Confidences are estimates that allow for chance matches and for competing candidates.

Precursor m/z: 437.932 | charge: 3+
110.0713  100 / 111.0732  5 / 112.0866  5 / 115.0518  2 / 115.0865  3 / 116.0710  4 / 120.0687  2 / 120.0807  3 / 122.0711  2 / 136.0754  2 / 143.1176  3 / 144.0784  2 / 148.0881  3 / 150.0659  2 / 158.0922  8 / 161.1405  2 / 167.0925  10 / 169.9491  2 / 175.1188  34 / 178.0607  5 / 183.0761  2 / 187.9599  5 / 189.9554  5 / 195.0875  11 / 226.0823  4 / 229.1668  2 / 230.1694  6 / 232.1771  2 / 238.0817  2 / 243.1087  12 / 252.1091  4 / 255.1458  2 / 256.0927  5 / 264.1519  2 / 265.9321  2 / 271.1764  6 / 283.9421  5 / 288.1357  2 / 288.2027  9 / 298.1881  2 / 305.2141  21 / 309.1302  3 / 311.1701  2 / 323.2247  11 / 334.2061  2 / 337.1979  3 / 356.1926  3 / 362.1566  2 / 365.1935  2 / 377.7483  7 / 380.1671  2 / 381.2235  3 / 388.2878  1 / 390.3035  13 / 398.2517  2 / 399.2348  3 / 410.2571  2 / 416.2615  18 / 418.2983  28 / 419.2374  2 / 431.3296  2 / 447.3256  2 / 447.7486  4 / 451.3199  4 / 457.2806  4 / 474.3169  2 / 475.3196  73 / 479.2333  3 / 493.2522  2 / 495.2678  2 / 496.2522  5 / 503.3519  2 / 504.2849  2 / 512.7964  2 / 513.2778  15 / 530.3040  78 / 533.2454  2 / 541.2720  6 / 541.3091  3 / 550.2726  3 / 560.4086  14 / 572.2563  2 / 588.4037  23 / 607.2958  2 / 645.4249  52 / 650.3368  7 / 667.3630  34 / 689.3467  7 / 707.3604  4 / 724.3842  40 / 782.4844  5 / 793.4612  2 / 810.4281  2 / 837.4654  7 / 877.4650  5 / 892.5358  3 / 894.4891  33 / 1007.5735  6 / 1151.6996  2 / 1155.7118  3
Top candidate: (+304.21)-LGLGHNQIR
Probability correct: 0.99
Alternatives: nothing close
Elemental formula: C51[13C]7H99N17[15N]2O15 | Share of listed intensity explained: 80% | Backbone bonds with an ion: 8 of 8 | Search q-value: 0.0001 | From protein: Biglycan (Bgn, P28653) | Measured neutral mass: 1310.774 Da | Order not fixed by the main ion series: none
Labelled peaks: 175.1188 -> y1+ | 288.2027 -> y2+ | 416.2615 -> y3+ | 530.3040 -> y4+ | 667.3630 -> y5+ | 724.3842 -> y6+ | 837.4654 -> y7+ | 419.2374 -> y7++ | 894.4891 -> y8+ | 447.7486 -> y8++ | 418.2983 -> b1+ | 475.3196 -> b2+ | 588.4037 -> b3+ | 645.4249 -> b4+ | 782.4844 -> b5+ | 512.7964 -> b7++ | 158.0922 -> y1-NH3+ | 271.1764 -> y2-NH3+ | 398.2517 -> y3-H2O+ | 399.2348 -> y3-NH3+ | 513.2778 -> y4-NH3+ | 650.3368 -> y5-NH3+ | 707.3604 -> y6-NH3+ | 877.4650 -> y8-NH3+ | 504.2849 -> b7-NH3++ | 390.3035 -> a1+ | 447.3256 -> a2+ | 560.4086 -> a3+ | 167.0925 -> GH-CO internal | 195.0875 -> GH internal | 243.1087 -> NQ internal | 252.1091 -> HN internal | 309.1302 -> GHN internal | 356.1926 -> NQI internal | 365.1935 -> GLGH internal | 380.1671 -> HNQ internal | 493.2522 -> HNQI internal | 110.0713 -> imm. H | 112.0866 -> imm. R-NH3 | 305.2141 -> intact tag | 111.0732 -> imm. H isotope

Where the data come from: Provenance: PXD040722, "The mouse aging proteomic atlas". Biological source: Mus musculus. The sample: strain: C57BL/6J; genotype: wild type; mixed in run: ages 6, 15, 24 and 30 months. Enzyme used for proteolysis: trypsin. Measured on Orbitrap Fusion Lumos.